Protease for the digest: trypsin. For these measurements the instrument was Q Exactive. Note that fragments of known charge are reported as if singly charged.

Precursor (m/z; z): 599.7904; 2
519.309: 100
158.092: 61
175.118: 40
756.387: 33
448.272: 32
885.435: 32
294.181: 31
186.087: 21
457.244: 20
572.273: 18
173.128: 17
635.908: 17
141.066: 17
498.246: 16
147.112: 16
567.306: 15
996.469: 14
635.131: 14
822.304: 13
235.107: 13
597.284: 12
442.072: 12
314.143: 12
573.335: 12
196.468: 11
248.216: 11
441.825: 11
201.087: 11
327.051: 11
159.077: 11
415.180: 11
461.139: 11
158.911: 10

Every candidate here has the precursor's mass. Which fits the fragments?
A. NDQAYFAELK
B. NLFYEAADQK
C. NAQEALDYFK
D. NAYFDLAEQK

C

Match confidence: near certain, 99%
Identified fragments: 158.092 [a2+] | 756.387 [y6+] | 885.435 [y7+] | 294.181 [y2+] | 186.087 [b2+] | 457.244 [y3+] | 572.273 [y4+] | 498.246 [y8-H2O++] | 147.112 [y1+] | 996.469 [y8-NH3+] | 314.143 [b3+]